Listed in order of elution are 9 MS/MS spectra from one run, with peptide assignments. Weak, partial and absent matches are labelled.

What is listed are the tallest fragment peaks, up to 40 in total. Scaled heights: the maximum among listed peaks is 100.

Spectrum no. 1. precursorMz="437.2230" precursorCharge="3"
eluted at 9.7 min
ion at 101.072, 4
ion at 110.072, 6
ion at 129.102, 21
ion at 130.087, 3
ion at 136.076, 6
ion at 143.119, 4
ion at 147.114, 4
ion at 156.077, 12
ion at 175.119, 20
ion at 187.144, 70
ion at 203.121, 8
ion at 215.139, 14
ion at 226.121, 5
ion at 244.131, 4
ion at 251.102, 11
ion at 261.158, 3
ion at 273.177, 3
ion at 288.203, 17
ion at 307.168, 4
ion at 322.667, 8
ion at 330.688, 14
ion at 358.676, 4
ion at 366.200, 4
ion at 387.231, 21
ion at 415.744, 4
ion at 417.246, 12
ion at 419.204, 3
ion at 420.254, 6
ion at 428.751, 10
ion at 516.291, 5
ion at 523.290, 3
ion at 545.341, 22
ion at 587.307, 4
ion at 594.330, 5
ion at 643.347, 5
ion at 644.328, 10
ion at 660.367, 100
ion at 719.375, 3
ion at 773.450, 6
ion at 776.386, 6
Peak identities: 110.072 (Imm-H); 129.102 (y1-H2O); 130.087 (y1-NH3); 136.076 (Imm-Y); 147.114 (y1); 244.131 (y2-NH3); 251.102 (a2); 261.158 (y2); 358.676 (b6²⁺); 366.200 (y6²⁺); 516.291 (y9²⁺); 523.290 (y4); 594.330 (y5)
Peptide: DYKTAHAYVNK [very likely, 90%]
Elemental formula: C59H88N16O18
Monoisotopic mass: 1308.6463 Da
Mass error: +0.7 ppm
Matched intensity: 16%
Taxon: Akkermansia muciniphila
Neutral mass: 1308.647 Da

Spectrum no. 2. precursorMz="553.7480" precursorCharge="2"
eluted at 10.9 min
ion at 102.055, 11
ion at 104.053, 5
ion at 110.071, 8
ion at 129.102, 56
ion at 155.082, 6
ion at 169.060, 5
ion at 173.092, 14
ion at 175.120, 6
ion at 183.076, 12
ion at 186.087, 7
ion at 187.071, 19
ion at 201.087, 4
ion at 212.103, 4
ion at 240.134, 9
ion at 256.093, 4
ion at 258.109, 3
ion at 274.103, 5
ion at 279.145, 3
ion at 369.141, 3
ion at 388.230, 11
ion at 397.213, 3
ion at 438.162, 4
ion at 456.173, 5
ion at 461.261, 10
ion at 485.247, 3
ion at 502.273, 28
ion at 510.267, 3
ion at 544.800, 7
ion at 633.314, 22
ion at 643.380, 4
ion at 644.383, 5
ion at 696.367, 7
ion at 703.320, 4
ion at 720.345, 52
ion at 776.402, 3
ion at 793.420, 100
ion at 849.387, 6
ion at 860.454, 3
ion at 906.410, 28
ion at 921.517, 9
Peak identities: 102.055 (a1); 104.053 (Imm-M); 169.060 (GE-H2O internal); 173.092 (a2); 183.076 (b2-H2O); 187.071 (GE internal); 201.087 (b2); 256.093 (GES-H2O internal); 258.109 (b3); 274.103 (GES internal); 369.141 (b4-H2O); 388.230 (y4); 456.173 (b5-H2O); 485.247 (y5-NH3); 502.273 (y5); 633.314 (y6); 703.320 (y7-NH3); 720.345 (y7); 849.387 (y8); 906.410 (y9)
Peptide: EAGESMNGRGV [near certain, 99%]
Elemental formula: C42H71N15O18S
Monoisotopic mass: 1105.4822 Da
Mass error: -0.7 ppm
Matched intensity: 49%
Taxon: Akkermansia muciniphila
Neutral mass: 1105.481 Da

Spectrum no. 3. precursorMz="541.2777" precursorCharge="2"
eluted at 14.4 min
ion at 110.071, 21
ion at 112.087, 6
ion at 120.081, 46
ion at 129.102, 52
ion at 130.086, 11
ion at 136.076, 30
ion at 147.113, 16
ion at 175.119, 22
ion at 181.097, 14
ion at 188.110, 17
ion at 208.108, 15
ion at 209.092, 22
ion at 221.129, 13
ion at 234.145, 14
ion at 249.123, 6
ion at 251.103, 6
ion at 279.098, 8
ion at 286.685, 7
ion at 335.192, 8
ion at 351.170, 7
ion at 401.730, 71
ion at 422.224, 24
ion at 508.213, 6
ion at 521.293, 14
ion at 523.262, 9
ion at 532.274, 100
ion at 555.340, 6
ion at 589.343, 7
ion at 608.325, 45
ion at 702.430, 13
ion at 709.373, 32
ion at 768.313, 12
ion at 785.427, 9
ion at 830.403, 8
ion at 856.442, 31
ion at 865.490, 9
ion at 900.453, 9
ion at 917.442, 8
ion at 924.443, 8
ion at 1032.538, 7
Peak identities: 120.081 (Imm-F); 129.102 (y1-H2O); 130.086 (y1-NH3); 147.113 (y1); 208.108 (b2-H2O); 209.092 (b2-NH3); 221.129 (FT-CO internal); 234.145 (y2); 249.123 (FT internal); 335.192 (y3); 422.224 (y4); 521.293 (y5); 532.274 (p-H2O²⁺); 608.325 (y6); 709.373 (y7); 830.403 (b8-H2O); 856.442 (y8); 917.442 (b9-H2O)
Peptide: QPFTSVSTSK [very likely, 90%]
Elemental formula: C47H76N12O17
Monoisotopic mass: 1080.5451 Da
Mass error: -4.0 ppm
Matched intensity: 60%
Taxon: Akkermansia muciniphila
Neutral mass: 1080.541 Da

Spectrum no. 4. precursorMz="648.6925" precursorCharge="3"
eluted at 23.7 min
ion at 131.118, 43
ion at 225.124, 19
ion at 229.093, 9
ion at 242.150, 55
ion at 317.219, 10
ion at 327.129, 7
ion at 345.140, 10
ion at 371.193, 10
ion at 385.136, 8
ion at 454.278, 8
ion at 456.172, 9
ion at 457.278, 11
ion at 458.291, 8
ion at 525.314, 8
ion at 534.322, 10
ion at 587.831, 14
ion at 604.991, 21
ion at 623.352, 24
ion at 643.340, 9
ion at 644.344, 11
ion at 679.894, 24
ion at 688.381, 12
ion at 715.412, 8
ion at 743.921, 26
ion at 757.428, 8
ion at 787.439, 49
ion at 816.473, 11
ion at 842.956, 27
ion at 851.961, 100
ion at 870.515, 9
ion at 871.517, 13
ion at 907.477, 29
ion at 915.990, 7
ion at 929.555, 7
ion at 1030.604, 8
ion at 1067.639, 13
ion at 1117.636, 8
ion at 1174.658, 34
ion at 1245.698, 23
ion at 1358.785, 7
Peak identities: 225.124 (b2-NH3); 242.150 (b2); 317.219 (y3); 327.129 (QES-H2O internal); 345.140 (QES internal); 371.193 (b3); 454.278 (y4); 525.314 (y5); 587.831 (y11²⁺); 623.352 (y12²⁺); 679.894 (y13²⁺); 688.381 (y6); 715.412 (y14²⁺); 743.921 (y15²⁺); 787.439 (y16²⁺); 816.473 (y7); 842.956 (y17-H2O²⁺); 851.961 (y17²⁺); 907.477 (y18-NH3²⁺); 915.990 (y18²⁺); 929.555 (y8); 1030.604 (y9); 1117.636 (y10); 1174.658 (y11); 1245.698 (y12); 1358.785 (y13)
Peptide: LQESGALAGSTLKYAHGLK [near certain, 99%]
Elemental formula: C86H142N24O27
Monoisotopic mass: 1943.0476 Da
Mass error: +4.1 ppm
Matched intensity: 75%
Taxon: Akkermansia muciniphila
Neutral mass: 1943.056 Da

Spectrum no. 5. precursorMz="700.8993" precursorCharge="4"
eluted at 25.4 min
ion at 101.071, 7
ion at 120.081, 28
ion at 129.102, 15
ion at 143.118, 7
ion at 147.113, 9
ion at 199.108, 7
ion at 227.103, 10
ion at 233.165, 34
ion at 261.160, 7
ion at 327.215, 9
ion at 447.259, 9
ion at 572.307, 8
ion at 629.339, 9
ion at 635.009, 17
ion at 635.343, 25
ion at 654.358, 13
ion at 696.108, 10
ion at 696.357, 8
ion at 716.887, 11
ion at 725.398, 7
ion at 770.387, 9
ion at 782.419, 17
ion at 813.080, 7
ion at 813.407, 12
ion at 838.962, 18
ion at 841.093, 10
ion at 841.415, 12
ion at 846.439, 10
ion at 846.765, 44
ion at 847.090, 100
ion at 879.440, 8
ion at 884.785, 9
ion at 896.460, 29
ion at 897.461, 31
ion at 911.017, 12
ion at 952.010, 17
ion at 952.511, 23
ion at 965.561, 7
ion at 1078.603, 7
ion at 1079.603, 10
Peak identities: 101.071 (Imm-Q); 129.102 (y1-H2O); 147.113 (y1); 572.307 (y5); 911.017 (y17²⁺); 1079.603 (y20-H2O²⁺)
Peptide: REEPINKLAAVTRPLLPSKDPAQEK [toss-up, 60%]
Neutral mass: 2799.568 Da
Apparently also in the isolation window: AVRPTEQNPEGGIQEINGPIHISNVK, charge 4, m/z 700.12; its peaks: 327.215 (b3); 447.259 (y4); 654.358 (b6); 782.419 (b7); 896.460 (b8); 1078.603 (y10)

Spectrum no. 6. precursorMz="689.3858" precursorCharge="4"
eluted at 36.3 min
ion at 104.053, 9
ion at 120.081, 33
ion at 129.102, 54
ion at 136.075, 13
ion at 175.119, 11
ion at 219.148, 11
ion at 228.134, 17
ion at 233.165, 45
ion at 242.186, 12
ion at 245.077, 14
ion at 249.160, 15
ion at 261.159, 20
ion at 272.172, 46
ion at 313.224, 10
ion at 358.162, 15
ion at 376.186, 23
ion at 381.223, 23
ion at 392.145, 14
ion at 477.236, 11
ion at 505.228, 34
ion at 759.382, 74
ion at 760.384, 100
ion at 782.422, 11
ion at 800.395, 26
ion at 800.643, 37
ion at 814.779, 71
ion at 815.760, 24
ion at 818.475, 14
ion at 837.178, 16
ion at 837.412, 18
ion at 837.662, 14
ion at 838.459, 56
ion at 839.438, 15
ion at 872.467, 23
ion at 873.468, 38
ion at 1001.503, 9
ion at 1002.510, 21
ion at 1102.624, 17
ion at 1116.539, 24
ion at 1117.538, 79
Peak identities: 120.081 (Imm-F); 136.075 (Imm-Y); 175.119 (y1); 242.186 (b2); 249.160 (b5²⁺); 313.224 (b3); 381.223 (y6²⁺); 782.422 (y21³⁺); 814.779 (y22³⁺); 838.459 (y23³⁺)
Peptide: IKAPSAVPLRVDFAGGWLDVPRYAR [very likely, 90%]
Elemental formula: C128H200N36O32
Monoisotopic mass: 2753.5129 Da
Mass error: +0.4 ppm
Matched intensity: 23%
Taxon: Akkermansia muciniphila
Neutral mass: 2753.514 Da
Apparently also in the isolation window: LFDEIAPLCAER, charge 2, m/z 688.85; its peaks: 261.159 (b2); 376.186 (b3); 505.228 (b4); 759.382 (y7); 872.467 (y8); 1001.503 (y9); 1116.539 (y10)

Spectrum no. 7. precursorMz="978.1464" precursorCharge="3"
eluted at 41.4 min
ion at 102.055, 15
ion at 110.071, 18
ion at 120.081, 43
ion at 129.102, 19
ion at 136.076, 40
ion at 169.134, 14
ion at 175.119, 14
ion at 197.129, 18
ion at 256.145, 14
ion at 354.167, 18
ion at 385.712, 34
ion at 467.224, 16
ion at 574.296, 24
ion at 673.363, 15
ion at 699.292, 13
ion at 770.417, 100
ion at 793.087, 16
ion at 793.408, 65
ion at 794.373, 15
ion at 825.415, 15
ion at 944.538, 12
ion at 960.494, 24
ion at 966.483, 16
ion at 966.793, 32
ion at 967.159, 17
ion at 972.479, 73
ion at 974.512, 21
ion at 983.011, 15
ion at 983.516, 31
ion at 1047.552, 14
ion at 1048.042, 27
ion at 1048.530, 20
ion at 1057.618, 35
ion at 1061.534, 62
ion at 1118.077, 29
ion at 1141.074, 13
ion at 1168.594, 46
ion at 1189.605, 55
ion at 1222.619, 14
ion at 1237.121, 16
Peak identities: 102.055 (Imm-E); 120.081 (Imm-F); 129.102 (y1-H2O); 197.129 (a2); 354.167 (b3); 972.479 (p-NH3³⁺); 974.512 (y18-NH3²⁺); 983.011 (y18²⁺); 983.516 (y18²⁺ iso1); 1047.552 (y19²⁺)
Peptide: (-17.03)-QLESDPWESINDRFKVGDMVTGQVAK [toss-up, 60%]
Neutral mass: 2931.417 Da

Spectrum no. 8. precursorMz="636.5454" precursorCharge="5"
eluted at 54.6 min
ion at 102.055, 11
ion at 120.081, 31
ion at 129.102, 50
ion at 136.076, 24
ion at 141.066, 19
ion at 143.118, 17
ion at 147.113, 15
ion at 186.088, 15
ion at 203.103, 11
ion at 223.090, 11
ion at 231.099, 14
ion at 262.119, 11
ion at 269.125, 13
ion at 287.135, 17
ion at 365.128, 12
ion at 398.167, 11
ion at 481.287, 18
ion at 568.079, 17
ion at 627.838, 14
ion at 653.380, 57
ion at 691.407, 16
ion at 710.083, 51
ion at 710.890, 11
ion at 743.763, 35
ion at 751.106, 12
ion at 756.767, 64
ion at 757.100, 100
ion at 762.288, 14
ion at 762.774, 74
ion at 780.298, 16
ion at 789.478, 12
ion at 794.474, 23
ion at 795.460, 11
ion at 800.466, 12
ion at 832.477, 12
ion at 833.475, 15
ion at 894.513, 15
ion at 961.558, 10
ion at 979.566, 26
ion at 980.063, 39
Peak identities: 102.055 (Imm-E); 120.081 (Imm-F); 129.102 (y1-H2O); 147.113 (y1); 186.088 (b3); 203.103 (TE-CO internal); 231.099 (TE internal); 262.119 (FN internal); 269.125 (b4-H2O); 287.135 (b4); 365.128 (CFN internal); 398.167 (b5-H2O); 481.287 (y9²⁺); 653.380 (y18³⁺); 710.083 (y20³⁺); 743.763 (y21³⁺); 762.288 (b8-H2O); 762.774 (y22³⁺); 780.298 (b8); 789.478 (y7); 800.466 (y23³⁺); 894.513 (y16²⁺); 961.558 (y9); 979.566 (y18²⁺); 980.063 (y18²⁺ iso1)
Peptide: GGATECFNLGTGLGLSVREILETAEKVTGKK [very likely, 90%]
Elemental formula: C137H232N38O46S
Monoisotopic mass: 3177.6704 Da
Mass error: +6.4 ppm
Matched intensity: 62%
Taxon: Akkermansia muciniphila
Neutral mass: 3177.691 Da

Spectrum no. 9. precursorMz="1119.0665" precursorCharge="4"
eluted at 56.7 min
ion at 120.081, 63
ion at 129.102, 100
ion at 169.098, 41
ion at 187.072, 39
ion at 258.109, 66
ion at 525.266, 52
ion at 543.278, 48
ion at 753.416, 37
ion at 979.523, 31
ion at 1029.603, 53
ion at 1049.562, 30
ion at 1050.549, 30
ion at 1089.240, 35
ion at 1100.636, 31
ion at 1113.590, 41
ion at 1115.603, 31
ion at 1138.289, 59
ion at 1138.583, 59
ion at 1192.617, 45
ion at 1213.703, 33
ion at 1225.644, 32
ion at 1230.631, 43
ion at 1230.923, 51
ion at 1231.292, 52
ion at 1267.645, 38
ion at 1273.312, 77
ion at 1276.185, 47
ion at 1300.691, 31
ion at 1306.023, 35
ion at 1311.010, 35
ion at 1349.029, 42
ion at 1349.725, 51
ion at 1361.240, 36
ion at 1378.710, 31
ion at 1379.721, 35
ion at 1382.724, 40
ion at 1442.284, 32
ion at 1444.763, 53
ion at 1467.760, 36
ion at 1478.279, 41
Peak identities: 120.081 (Imm-F); 187.072 (b2); 258.109 (b3); 525.266 (b6-H2O); 543.278 (b6); 979.523 (y9); 1050.549 (y10); 1273.312 (y33³⁺); 1311.010 (y34³⁺); 1378.710 (y13); 1379.721 (y13 iso1); 1444.763 (y26²⁺)
Peptide: GEAATLIENYFTQFPVVKSFMEDLVHKAEQAGYAETLLGR [toss-up, 60%]
Neutral mass: 4472.237 Da

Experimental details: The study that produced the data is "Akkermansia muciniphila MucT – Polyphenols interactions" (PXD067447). The biological source of the sample is Akkermansia muciniphila ATCC BAA-835. Recorded for this sample: strain: MucT (ATCC BAA-835); material: cells; medium: basal medium; treatment: vehicle control; time: 21 h. Digest: trypsin. The mass spectrometer used was Orbitrap Exploris 480, with HCD as the fragmentation method.